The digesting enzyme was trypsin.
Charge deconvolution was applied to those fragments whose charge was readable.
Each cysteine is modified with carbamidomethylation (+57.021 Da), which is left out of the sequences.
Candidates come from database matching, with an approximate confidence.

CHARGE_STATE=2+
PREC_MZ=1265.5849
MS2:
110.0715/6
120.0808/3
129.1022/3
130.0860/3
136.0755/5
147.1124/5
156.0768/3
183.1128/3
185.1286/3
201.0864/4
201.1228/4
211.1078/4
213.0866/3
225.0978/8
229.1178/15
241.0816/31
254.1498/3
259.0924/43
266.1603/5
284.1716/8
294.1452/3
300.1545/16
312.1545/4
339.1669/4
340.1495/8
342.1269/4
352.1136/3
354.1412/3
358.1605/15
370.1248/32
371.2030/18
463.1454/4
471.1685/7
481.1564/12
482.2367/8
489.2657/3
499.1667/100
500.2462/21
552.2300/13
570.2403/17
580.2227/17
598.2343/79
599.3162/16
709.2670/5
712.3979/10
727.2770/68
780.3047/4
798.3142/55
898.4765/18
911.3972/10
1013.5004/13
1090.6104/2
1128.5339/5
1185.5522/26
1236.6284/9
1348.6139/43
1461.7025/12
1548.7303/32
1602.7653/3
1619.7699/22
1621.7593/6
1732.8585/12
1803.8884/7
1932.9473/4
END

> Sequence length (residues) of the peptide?
22 amino acid residues.

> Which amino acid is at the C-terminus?
Lysine, symbol K.

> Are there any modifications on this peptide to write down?
Yes. Mods: cyclisation to pyroglutamate on the N-terminus.

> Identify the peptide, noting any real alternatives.
[Gln->pyro-Glu]-QEEEVEALASIYGDDWLVESHK
Match confidence: confident, 99%

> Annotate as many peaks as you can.
147.1124  y1
284.1716  y2
371.2030  y3
500.2462  y4
599.3162  y5
712.3979  y6
898.4765  y7
1013.5004  y8
1128.5339  y9
1185.5522  y10
1348.6139  y11
1461.7025  y12
1548.7303  y13
1619.7699  y14
1732.8585  y15
1803.8884  y16
1932.9473  y17
241.0816  b2
370.1248  b3
499.1667  b4
598.2343  b5
727.2770  b6
798.3142  b7
911.3972  b8
129.1022  y1-H2O
130.0860  y1-NH3
266.1603  y2-H2O
482.2367  y4-H2O
352.1136  b3-H2O
481.1564  b4-H2O
580.2227  b5-H2O
709.2670  b6-H2O
780.3047  b7-H2O
213.0866  a2
342.1269  a3
471.1685  a4
570.2403  a5
183.1128  internal SI-H2O
185.1286  internal AL
201.0864  internal EA
201.1228  internal SI
211.1078  internal EV-H2O
225.0978  internal SH
229.1178  internal EV
259.0924  internal EE
300.1545  internal VEA
340.1495  internal EEV-H2O
354.1412  internal ESH
358.1605  internal EEV
110.0715  imm(H)
136.0755  imm(Y)